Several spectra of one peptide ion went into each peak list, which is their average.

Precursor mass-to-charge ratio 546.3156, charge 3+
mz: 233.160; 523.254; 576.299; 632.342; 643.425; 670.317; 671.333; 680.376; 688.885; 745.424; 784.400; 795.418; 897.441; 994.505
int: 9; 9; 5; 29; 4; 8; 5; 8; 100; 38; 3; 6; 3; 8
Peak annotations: y4 at 523.25, y5 +F at 670.32, y7 +NL at 897.44, y8 +P at 994.51, y10++ +LR at 632.34, y11++ +L at 688.89, y12++ +L at 745.42, b5 at 643.43, y11-NH3++ at 680.38, a2 at 233.16
Ranked matches:
#1 FLLLRPNLFSNFR - 99%
Bonds covered: 7 of 12; Residues the ladder does not order: L4-R5, N7-L8, S10-R13

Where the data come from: Sampled organism(s): Zea mays. Acquired with CID fragmentation.